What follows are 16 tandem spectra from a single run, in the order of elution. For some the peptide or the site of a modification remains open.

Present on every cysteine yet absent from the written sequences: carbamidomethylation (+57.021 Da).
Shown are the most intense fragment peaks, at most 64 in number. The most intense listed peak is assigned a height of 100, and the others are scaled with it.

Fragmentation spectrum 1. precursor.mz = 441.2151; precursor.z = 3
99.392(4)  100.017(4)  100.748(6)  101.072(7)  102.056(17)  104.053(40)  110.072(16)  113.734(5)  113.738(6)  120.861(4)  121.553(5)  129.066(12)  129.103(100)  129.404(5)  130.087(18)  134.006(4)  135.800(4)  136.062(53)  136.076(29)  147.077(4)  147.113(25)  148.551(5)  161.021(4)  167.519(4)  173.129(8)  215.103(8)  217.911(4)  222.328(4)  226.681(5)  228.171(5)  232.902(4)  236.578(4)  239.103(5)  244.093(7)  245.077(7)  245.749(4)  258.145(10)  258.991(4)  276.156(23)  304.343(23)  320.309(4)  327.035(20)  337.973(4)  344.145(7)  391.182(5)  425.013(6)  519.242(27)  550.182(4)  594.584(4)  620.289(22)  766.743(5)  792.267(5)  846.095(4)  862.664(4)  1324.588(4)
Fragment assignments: imm. E at 102.056 | imm. M at 104.053 | y1-H2O at 129.103 | y1-NH3 at 130.087 | y1 at 147.113 | b2 at 228.171 | internal GAD at 244.093 | y2-H2O at 258.145 | y2 at 276.156 | internal VDE at 344.145 | y3 at 391.182 | y5 at 519.242 | y6 at 620.289
Sequences that fit: {"VKVDEMTGADEK": "95%"}

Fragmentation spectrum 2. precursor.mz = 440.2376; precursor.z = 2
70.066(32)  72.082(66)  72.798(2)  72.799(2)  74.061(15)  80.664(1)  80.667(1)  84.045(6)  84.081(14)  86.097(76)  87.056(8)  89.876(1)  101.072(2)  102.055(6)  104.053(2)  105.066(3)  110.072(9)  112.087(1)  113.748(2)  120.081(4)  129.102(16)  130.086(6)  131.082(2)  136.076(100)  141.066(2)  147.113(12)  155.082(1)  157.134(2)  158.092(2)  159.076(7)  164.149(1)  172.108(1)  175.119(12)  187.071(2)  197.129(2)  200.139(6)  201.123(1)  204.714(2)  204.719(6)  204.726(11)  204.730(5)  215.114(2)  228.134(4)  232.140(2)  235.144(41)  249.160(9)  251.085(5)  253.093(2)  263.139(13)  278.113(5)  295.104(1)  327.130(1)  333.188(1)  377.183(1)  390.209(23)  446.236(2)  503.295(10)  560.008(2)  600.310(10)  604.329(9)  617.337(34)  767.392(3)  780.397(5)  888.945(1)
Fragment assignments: imm. V at 72.082 | imm. T at 74.061 | imm. L/I at 86.097 | imm. N at 87.056 | imm. R-NH3 at 112.087 | internal GT-CO at 131.082 | imm. Y at 136.076 | internal GT-H2O at 141.066 | y1-NH3 at 158.092 | internal GT at 159.076 | y1 at 175.119 | internal NL-CO at 200.139 | y2-NH3 at 215.114 | internal NL at 228.134 | y2 at 232.140 | a2 at 235.144 | b2 at 263.139 | internal YN at 278.113 | y3 at 333.188 | b3 at 377.183 | y4 at 390.209 | y5 at 503.295 | y6-NH3 at 600.310 | y6 at 617.337 | y7 at 780.397
Sequences that fit: {"VYNLGTGR": "98%"}

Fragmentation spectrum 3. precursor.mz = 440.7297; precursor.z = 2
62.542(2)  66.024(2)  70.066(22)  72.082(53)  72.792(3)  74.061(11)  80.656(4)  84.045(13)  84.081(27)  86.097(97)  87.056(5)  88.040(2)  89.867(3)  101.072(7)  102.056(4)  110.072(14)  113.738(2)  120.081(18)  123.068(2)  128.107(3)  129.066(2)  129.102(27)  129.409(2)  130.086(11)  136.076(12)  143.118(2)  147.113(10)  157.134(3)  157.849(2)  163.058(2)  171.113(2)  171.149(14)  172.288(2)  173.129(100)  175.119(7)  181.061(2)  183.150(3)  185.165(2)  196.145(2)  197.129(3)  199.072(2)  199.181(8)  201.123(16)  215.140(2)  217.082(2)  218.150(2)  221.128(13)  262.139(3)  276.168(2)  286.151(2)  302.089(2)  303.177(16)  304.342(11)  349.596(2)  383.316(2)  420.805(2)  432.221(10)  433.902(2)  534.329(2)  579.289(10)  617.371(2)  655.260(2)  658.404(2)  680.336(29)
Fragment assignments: imm. T at 74.061 | imm. E-H2O at 84.045 | imm. L/I at 86.097 | imm. Q at 101.072 | imm. E at 102.056 | imm. F at 120.081 | a2 at 173.129 | y1 at 175.119 | internal IT-H2O at 197.129 | b2 at 201.123 | internal IT at 215.140 | y2-NH3 at 286.151 | y2 at 303.177 | y3 at 432.221 | y4 at 579.289 | y5 at 680.336
Sequences that fit: {"SITFEQR": "80%"}

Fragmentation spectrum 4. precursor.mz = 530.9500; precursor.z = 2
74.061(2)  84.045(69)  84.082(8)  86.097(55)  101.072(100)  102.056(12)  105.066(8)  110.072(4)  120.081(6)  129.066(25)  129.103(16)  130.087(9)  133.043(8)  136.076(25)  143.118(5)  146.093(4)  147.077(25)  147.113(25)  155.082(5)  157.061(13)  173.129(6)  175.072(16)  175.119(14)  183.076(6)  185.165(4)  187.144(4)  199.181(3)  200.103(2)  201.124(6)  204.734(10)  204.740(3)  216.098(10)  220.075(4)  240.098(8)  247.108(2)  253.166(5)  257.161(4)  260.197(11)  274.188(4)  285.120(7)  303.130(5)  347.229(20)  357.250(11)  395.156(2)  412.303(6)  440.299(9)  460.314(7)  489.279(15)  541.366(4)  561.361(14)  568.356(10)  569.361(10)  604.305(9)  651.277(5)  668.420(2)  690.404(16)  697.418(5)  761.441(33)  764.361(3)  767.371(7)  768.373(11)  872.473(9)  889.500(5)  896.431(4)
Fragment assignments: none
Sequences that fit: none found
A peptide near this m/z would explain some peaks: LRGLQQQYDSQVR, 3+, precursor 530.95. Ions: y1 at 175.119 | y2 at 274.188 | b4 at 440.299 | y4 at 489.279 | b5 at 568.356 | y5 at 604.305 | y6 at 767.371

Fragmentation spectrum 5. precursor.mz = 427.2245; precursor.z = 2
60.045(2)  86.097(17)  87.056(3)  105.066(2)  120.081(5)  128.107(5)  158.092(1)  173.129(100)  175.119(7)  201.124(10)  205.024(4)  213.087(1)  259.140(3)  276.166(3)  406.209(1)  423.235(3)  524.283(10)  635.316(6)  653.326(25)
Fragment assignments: a1 at 60.045 | imm. L/I at 86.097 | imm. F at 120.081 | y1-NH3 at 158.092 | a2 at 173.129 | y1 at 175.119 | b2 at 201.124 | y2-NH3 at 259.140 | y2 at 276.166 | y3-NH3 at 406.209 | y3 at 423.235 | y4 at 524.283 | y5-H2O at 635.316 | y5 at 653.326
Sequences that fit: {"SIETFTR": "90%"}

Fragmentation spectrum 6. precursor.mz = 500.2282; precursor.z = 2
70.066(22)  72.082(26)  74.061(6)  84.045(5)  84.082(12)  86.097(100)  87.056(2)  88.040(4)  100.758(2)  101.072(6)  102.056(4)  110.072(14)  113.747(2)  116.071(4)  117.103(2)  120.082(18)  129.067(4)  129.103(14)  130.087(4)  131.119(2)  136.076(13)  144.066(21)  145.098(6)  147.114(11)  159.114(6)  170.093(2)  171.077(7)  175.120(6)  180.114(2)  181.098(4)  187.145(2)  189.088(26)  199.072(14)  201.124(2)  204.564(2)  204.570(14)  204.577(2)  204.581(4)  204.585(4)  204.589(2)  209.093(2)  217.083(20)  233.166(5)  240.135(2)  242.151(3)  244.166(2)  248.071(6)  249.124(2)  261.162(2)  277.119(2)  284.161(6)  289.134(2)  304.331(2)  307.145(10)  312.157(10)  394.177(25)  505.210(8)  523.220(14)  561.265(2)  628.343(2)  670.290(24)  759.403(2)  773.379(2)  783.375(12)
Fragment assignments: imm. T at 74.061 | imm. E-H2O at 84.045 | imm. K-NH3 at 84.082 | imm. L/I at 86.097 | a1 at 88.040 | imm. E at 102.056 | imm. F at 120.082 | y1-H2O at 129.103 | y1-NH3 at 130.087 | y1 at 147.114 | a2 at 189.088 | b2-H2O at 199.072 | b2 at 217.083 | internal LF-CO at 233.166 | internal SC at 248.071 | internal FE-CO at 249.124 | internal LF at 261.162 | internal FE at 277.119 | y2-H2O at 289.134 | y2 at 307.145 | b3-H2O at 312.157 | y3 at 394.177 | y4-H2O at 505.210 | y4 at 523.220 | y5 at 670.290 | y6 at 783.375
Sequences that fit: {"DTLFESCK": "98%"}

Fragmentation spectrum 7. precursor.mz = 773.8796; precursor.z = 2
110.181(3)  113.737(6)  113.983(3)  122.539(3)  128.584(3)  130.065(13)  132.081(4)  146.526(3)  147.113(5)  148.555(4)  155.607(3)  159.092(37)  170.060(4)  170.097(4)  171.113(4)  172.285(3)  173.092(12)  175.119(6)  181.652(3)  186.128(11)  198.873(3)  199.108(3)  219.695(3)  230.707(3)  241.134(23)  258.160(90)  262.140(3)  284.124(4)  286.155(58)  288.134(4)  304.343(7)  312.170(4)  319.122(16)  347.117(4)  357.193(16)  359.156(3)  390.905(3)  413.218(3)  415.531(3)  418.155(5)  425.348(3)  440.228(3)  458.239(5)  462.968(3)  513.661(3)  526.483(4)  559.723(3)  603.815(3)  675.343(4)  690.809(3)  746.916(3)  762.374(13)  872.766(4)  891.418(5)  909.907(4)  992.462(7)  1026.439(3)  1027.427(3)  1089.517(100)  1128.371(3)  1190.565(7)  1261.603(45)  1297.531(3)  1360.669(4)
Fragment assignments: none
Sequences that fit: unassigned

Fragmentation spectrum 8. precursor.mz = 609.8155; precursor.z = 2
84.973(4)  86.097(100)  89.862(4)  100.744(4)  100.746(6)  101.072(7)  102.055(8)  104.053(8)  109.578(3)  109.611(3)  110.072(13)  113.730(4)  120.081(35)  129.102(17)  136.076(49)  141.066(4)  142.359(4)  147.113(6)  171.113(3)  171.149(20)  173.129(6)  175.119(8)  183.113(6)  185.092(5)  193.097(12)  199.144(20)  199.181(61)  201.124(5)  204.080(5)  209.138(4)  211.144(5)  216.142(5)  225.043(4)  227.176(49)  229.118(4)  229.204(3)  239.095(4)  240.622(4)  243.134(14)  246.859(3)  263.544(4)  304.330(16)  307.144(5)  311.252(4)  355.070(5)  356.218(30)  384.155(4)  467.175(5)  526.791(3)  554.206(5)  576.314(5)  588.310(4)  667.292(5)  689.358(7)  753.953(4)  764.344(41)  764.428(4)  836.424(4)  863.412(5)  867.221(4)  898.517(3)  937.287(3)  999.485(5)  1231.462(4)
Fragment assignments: none
Sequences that fit: no confident match

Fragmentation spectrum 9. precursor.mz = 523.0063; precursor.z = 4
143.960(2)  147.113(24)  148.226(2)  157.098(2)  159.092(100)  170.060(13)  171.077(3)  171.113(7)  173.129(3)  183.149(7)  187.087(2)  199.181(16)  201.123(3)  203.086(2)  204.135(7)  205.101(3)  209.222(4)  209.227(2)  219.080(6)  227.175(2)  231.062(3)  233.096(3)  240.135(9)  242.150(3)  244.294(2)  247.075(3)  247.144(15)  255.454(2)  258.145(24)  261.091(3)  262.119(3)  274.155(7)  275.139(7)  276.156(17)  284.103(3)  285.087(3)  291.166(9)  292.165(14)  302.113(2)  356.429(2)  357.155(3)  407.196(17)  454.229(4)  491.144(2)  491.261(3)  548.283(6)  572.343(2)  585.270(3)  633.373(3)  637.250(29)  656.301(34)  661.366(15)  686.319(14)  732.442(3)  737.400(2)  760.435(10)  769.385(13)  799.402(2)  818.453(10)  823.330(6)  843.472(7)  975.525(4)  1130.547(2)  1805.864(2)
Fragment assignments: none
Sequences that fit: unknown

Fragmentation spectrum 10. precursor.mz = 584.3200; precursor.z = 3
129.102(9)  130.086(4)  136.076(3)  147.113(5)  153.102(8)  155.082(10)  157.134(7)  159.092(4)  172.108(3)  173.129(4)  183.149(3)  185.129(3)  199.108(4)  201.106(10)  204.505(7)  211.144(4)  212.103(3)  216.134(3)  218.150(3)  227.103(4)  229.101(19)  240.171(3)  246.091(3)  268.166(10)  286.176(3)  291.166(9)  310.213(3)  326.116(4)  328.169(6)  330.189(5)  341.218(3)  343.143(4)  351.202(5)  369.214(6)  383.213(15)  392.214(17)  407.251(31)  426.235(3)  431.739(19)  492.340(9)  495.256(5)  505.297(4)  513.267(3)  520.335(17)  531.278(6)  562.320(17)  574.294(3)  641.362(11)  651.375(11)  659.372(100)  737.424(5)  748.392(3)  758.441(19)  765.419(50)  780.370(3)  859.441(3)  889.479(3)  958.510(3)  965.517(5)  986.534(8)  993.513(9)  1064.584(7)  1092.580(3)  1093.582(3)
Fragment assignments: none
Sequences that fit: no reliable match

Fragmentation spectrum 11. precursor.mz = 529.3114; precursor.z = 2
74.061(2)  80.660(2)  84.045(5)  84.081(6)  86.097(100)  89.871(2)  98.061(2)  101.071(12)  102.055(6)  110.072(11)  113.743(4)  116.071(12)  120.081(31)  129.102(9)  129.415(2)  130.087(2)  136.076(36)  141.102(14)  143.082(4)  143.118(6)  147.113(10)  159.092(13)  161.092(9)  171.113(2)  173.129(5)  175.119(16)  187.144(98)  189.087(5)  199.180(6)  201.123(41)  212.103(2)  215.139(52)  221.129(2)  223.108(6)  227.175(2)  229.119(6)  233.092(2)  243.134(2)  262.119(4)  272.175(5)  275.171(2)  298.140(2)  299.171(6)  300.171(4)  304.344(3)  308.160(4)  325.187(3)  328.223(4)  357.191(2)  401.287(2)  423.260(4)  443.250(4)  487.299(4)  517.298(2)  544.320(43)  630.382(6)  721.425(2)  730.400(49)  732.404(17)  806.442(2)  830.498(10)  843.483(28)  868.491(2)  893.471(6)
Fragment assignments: a1 at 74.061 | imm. Q-NH3 at 84.045 | imm. L/I at 86.097 | imm. Q at 101.071 | internal GL-CO at 143.118 | imm. W at 159.092 | internal GL at 171.113 | y1 at 175.119 | a2 at 187.144 | internal II-CO at 199.180 | b2 at 215.139 | internal II at 227.175 | internal IW-CO at 272.175 | internal GLQ at 299.171 | internal IW at 300.171 | b3 at 328.223 | y3-NH3 at 357.191 | y4 at 487.299 | y5 at 544.320 | y6 at 730.400 | y7 at 843.483
Sequences that fit: {"TIIWGLQAR": "80%"}

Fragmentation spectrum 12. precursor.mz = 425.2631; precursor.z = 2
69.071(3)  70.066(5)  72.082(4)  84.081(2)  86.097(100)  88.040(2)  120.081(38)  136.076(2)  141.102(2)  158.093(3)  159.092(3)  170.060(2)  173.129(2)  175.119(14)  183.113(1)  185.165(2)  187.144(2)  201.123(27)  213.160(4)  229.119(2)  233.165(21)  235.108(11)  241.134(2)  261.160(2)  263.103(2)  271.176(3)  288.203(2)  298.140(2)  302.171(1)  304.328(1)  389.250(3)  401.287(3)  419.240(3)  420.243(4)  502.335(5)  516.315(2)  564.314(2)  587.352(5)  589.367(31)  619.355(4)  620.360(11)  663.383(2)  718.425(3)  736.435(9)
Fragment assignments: imm. L/I at 86.097 | imm. F at 120.081 | y1-NH3 at 158.093 | internal SL-CO at 173.129 | y1 at 175.119 | internal SL-H2O at 183.113 | internal SL at 201.123 | a2 at 233.165 | internal FS at 235.108 | b2 at 261.160 | y2-NH3 at 271.176 | y2 at 288.203 | internal SLT at 302.171 | y3 at 389.250 | y4 at 502.335 | y5 at 589.367 | y6-H2O at 718.425 | y6 at 736.435
Sequences that fit: {"IFSLTLR": "60%", "LFSLTLR": "35%"}
These differ only by I and L, which have the same mass.

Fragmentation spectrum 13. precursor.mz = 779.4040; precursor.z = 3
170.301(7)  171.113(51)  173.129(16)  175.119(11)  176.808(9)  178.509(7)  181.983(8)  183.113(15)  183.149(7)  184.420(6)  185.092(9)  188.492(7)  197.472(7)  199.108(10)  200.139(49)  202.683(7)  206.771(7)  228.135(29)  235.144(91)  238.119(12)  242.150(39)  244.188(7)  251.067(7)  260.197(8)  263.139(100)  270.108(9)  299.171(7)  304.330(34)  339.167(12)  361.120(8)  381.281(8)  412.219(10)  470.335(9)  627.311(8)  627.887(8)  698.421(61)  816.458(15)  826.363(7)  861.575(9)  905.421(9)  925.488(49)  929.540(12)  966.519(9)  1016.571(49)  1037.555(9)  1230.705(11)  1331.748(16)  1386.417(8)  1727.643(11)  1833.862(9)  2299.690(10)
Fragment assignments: none
Sequences that fit: no confident match

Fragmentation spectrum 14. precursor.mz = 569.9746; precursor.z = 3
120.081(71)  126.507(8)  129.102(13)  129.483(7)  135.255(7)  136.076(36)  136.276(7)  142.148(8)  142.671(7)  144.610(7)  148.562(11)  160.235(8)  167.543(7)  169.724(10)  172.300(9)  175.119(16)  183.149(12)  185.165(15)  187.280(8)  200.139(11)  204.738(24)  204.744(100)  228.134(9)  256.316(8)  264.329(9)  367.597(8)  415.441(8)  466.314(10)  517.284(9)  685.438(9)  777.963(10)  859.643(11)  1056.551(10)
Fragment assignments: none
Sequences that fit: unassigned

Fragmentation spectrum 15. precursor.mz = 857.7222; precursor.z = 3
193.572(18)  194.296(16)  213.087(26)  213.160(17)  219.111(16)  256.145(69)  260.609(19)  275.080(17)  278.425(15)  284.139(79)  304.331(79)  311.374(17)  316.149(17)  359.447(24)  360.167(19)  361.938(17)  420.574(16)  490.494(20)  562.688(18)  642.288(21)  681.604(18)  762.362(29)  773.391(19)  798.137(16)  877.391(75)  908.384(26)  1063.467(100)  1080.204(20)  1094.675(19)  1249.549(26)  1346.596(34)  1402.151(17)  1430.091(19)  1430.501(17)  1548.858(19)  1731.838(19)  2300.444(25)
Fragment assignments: internal VSE at 316.149 | y7 at 762.362 | y8 at 877.391 | b7 at 908.384 | y9 at 1063.467 | y10 at 1249.549 | y11 at 1346.596
Sequences that fit: {"ILNCDYEFVAPWWDDVSENAK": "90%"}

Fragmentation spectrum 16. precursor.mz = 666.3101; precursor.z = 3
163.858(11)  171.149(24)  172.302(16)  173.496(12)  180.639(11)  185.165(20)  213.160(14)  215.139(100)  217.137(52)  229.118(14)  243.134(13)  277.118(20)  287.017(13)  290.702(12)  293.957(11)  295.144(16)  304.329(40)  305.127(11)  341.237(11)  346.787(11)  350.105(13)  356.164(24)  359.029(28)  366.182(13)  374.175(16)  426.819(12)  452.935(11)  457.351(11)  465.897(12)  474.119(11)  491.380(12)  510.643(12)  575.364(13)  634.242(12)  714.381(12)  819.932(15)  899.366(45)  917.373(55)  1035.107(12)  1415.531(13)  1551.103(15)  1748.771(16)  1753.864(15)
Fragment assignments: none
Sequences that fit: not identified

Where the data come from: Proteolysis was carried out with trypsin. MS instrument: Q Exactive.